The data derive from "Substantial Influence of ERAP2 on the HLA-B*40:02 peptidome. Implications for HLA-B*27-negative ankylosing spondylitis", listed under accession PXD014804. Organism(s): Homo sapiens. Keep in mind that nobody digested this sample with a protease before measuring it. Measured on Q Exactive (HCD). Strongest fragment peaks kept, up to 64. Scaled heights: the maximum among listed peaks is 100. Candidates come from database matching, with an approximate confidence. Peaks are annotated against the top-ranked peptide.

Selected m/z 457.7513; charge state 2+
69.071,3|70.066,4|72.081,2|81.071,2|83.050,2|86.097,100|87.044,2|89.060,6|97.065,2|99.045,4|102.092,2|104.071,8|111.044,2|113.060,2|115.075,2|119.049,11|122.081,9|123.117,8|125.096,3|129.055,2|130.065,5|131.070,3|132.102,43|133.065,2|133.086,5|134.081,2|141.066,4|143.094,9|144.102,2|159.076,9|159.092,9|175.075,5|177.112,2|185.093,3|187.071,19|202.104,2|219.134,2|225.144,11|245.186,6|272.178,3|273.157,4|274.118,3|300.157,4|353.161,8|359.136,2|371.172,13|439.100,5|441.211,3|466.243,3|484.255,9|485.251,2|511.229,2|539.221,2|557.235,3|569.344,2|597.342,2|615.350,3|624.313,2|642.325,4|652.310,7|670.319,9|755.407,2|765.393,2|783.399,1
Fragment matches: y1 +L = 132.102, y2 +I = 245.186, y5 +PSW = 615.350, b2 +GE = 187.071, b3 +L = 300.157, b6 +PSW = 670.319, b7 +I = 783.399, y5-H2O = 597.342, b6-H2O = 652.310, b7-H2O = 765.393, a2 = 159.076, a6 = 642.325, a7 = 755.407, int. PS = 185.093, int. SW = 274.118, int. PSW-H2O = 353.161, int. PSW = 371.172, int. LPSW = 484.255, Imm-P = 70.066, Imm-L/I = 86.097, Imm-W = 159.092
What it could be:
#1 GELPSWIL, 0.90
Elemental formula: C44H67N9O12; Calculated monoisotopic mass: 913.4909 Da; Organism: Homo sapiens; Order not fixed by the main ion series: G1-E2, P4-W6